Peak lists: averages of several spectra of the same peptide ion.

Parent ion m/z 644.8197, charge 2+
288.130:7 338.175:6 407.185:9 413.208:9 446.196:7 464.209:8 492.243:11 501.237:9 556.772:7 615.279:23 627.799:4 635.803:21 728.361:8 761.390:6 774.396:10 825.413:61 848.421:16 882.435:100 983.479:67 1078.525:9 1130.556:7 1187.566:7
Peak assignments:
338.175  y2 +YR
501.237  y3 +Y
615.279  y4 +N
728.361  y5 +L
825.413  y6 +P
413.208  y6++
882.435  y7 +G
983.479  y8 +T
492.243  y8++
1130.556  y9 +F
1187.566  y10 +G
407.185  b4
464.209  b5 +G
556.772  y9-H2O++
288.130  b3-H2O
446.196  b5-H2O
635.803  prec-H2O++
Best match: TGFTGPLNYYR, probability 0.99
PTMs: none; Calculated monoisotopic mass: 1287.6248 Da; Matched intensity: 89%; Residues the ladder does not order: Y10-R11

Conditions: Taxonomy: Zea mays. MS2 fragmentation method: CID.